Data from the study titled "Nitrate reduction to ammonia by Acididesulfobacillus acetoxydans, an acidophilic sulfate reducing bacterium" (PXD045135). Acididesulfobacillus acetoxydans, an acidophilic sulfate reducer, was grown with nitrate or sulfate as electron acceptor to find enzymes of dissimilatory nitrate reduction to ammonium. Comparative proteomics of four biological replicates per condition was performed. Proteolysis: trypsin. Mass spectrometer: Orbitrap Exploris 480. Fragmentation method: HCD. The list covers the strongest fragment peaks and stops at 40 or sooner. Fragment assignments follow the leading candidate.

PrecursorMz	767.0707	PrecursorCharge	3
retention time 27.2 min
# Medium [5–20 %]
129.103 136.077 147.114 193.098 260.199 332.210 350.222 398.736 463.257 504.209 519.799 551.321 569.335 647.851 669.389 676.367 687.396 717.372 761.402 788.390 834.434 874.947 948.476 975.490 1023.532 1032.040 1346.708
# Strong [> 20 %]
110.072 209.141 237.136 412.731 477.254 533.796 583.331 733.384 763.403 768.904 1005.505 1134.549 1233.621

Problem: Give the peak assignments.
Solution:
110.072,Imm-H
129.103,y1-H2O
136.077,Imm-Y
147.114,y1
209.141,a2
237.136,b2
260.199,y2
332.210,b3-H2O
350.222,b3
412.731,b7(2+)
477.254,b8(2+)
504.209,PDYQ internal
533.796,b9(2+)
551.321,y4
583.331,b10(2+)
647.851,b11(2+)
669.389,b6-H2O
676.367,b12(2+)
687.396,b6
733.384,b13(2+)
761.402,parent-NH3(3+)
763.403,y6
768.904,b14(2+)
834.434,y7
874.947,b16(2+)
948.476,y8
975.490,y17(2+)
1005.505,y9
1023.532,y18-NH3(2+)
1032.040,y18(2+)
1134.549,y10
1233.621,y11
1346.708,y12

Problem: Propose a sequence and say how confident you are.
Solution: HVLHTVHELVEGNAPDYQIK
Confidence: confident, 99%
Alternatives: none in contention

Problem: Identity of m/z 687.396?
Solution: That peak, m/z 687.396, is b6: the first 6 residues (HVLHTV), charge 1+.

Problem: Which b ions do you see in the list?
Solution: b2, b3, b6, b7, b8, b9, b10, b11, b12, b13, b14 and b16.

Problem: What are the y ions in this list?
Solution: y1, y2, y4, y6, y7, y8, y9, y10, y11, y12, y17 and y18.